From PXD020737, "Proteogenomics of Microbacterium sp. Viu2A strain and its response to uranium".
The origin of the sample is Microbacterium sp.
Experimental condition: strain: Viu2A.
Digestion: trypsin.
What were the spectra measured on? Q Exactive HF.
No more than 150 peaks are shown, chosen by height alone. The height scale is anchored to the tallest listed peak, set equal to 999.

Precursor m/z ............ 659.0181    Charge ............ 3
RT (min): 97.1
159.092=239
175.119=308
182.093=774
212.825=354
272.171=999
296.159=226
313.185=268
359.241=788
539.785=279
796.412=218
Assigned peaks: [(175.12, "y1 +R"), (359.24, "y3 +IA"), (539.79, "y9^2"), (796.41, "y13^2"), (313.19, "b3 +QAL"), (182.09, "b2-H2O"), (296.16, "b3-NH3"), (159.09, "Imm-W")]
Putative IDs: {"QALAWVIDRDAYVDIAR": "90%"}
Modifications: none | Theoretical neutral mass: 1974.0323 Da | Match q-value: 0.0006 | Measured neutral mass: 1974.032 Da